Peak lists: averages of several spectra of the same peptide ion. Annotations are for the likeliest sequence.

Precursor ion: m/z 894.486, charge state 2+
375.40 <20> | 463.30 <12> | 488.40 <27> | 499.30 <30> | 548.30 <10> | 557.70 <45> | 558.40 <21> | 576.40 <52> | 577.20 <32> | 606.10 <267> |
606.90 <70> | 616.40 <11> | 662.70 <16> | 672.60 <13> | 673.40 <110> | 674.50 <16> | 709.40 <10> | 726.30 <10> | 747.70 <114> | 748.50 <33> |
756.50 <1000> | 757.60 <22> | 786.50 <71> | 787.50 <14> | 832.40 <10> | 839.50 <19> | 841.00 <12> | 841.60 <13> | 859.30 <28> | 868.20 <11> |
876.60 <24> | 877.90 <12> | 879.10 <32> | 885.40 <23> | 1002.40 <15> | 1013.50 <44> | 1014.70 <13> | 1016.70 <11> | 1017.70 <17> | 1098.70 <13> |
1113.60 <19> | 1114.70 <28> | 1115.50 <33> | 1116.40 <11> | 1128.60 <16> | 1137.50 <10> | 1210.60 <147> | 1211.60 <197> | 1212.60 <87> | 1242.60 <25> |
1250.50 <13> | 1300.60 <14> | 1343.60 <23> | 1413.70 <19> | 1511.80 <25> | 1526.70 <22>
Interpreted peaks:
488.40	y(4)
673.40	y(6)
674.50	y(6) M+1
756.50	y(14) 2+
786.50	y(7)
787.50	y(7) M+1
1013.50	y(9)
1115.50	b(10)
1116.40	b(10) M+1
1242.60	y(11)
1343.60	y(12)
1511.80	y(14)
1526.70	b(14)
Hits:
- YIPATNDQVIGQIISR | 99%
Molecular formula: C79H130N22O25; Monoisotopic mass: 1786.9577 Da; Explained intensity: 47%; Backbone bonds with an ion: 8 of 15; Order not shown by the fragments: Y1-I2, P3-A4, N6-D7, Q8-V9, G11-Q12, S15-R16

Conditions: The sample analysed here came from Schizosaccharomyces pombe. MS2 fragmentation method: CID. MS2 resolution: low (0.5 m/z tolerance).